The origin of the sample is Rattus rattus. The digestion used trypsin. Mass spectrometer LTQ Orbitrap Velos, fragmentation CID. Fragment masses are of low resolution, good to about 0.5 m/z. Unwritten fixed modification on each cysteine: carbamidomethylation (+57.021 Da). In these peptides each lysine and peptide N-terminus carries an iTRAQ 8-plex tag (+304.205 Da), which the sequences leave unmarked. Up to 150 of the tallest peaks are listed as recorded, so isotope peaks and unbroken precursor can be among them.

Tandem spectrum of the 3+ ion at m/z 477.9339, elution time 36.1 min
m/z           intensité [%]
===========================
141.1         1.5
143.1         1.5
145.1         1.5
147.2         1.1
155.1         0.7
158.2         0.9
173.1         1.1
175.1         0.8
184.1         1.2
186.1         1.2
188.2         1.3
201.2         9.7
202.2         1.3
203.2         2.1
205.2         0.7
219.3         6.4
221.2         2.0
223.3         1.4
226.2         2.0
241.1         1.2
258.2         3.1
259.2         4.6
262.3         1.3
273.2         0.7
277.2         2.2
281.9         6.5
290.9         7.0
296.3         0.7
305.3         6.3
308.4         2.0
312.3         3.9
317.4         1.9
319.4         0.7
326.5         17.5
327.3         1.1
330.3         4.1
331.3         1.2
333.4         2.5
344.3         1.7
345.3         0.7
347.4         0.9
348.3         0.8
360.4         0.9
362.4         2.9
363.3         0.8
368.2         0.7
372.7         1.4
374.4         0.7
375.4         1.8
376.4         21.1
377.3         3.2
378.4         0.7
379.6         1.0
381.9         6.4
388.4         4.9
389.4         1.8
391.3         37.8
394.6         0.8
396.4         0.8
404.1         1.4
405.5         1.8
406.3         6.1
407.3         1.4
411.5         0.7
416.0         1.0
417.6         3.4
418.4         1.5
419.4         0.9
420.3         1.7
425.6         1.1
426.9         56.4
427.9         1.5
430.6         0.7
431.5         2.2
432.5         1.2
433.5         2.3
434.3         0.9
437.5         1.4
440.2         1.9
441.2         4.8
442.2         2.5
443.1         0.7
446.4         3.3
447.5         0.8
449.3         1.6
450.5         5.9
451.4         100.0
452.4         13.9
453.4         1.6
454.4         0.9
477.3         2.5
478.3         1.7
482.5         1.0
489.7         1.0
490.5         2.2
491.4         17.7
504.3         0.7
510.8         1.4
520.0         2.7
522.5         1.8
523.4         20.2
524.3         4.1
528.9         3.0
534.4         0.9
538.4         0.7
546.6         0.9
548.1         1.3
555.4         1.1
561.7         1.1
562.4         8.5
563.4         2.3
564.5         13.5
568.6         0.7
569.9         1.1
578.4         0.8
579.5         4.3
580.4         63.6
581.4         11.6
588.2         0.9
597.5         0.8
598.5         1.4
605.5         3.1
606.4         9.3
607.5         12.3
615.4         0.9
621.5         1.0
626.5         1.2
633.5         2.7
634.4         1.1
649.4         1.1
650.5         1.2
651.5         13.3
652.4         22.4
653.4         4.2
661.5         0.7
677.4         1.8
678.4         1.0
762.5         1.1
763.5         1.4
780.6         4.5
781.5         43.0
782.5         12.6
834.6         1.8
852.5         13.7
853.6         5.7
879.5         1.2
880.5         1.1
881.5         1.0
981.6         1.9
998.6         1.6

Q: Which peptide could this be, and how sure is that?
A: AFEEAEK 0.99

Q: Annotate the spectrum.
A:
226.2	y1^2
290.9	y2^2
326.5	y3^2
376.4	b1
377.3	b1+i
426.9	b5^2
451.4	y1
452.4	y1+i
491.4	b6^2
523.4	b2
524.3	b2+i
528.9	y6^2
562.4	y2-H2O
580.4	y2
581.4	y2+i
633.5	y3-H2O
634.4	y3-H2O+i
651.5	y3
652.4	b3
653.4	b3+i
780.6	y4
781.5	b4
782.5	b4+i
852.5	b5
853.6	b5+i

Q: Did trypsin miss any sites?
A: Count: 0.

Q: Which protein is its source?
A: Transitional endoplasmic reticulum ATPase (Vcp, P46462, Rattus norvegicus), residues 289 to 295.